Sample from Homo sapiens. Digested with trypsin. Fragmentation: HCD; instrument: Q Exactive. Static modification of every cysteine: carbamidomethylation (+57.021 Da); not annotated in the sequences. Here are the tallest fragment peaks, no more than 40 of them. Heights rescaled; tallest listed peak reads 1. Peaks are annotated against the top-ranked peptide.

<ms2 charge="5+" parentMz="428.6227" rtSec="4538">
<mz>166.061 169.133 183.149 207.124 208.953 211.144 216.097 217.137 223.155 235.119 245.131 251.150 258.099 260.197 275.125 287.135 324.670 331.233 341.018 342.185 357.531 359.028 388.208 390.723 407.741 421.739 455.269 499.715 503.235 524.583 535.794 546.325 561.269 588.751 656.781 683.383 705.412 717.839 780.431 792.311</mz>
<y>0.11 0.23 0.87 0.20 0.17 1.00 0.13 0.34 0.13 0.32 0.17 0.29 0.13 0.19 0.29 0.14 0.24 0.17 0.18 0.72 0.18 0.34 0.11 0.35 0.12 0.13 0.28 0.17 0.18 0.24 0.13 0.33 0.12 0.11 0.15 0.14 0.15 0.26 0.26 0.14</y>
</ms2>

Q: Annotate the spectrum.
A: [(260.197, "y_2 +LK"), (331.233, "y_3 +A"), (546.325, "y_5 +SQ"), (683.383, "y_6 +H"), (780.431, "y_7 +P"), (390.723, "y_7^2+"), (717.839, "y_12^2+"), (524.583, "y_13^3+ +H"), (211.144, "b_2 +PL"), (342.185, "b_3 +M"), (455.269, "b_4 +I"), (705.412, "b_6 +IH"), (421.739, "b_7^2+ +H"), (535.794, "b_9^2+ +LD"), (357.531, "b_9^3+"), (183.149, "a_2"), (207.124, "internal PH-CO"), (216.097, "internal SQ"), (217.137, "internal LM-CO"), (223.155, "internal IH-CO"), (235.119, "internal PH"), (245.131, "internal LM"), (251.150, "internal IH"), (275.125, "internal HH"), (287.135, "internal SQA"), (388.208, "internal IHH"), (503.235, "internal HHLD")]

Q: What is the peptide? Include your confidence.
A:
#1 PLMIIHHLDECPHSQALK (prob. 0.99)

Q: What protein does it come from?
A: Anterior gradient protein 2 homolog (AGR2, O95994), residues 71 to 88.

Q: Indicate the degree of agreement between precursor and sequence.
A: Taking 428.6226 as the calculated m/z, the error equals +0.3 ppm.

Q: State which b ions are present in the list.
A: b2, b3, b4, b6, b7 and b9.

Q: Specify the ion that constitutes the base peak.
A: m/z 211.144 corresponds to b_2, i.e. the first 2 residues (PL), charge 1+.